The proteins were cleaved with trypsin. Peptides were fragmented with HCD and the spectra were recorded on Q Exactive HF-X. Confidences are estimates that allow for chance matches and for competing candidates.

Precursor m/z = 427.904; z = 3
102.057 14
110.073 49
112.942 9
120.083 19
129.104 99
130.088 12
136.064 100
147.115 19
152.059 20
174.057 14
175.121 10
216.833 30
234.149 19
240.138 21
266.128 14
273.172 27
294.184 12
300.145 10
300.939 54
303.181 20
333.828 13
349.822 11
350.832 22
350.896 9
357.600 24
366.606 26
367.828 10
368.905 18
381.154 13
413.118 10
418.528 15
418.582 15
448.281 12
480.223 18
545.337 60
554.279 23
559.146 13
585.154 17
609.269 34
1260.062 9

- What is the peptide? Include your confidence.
  HQDVEKPTISK [99%]

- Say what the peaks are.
  y1 +K = 147.115, y2 +S = 234.149, y4 +TI = 448.281, y5 +P = 545.337, y5++ = 273.172, b2 +HQ = 266.128, b3 +D = 381.154, b4 +V = 480.223, b5 +E = 609.269, y1-H2O = 129.104, y1-NH3 = 130.088, E immonium = 102.057, H immonium = 110.073

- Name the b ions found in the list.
  b2, b3, b4 and b5.

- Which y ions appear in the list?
  y1, y2, y4 and y5.

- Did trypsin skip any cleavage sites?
  No missed cleavages.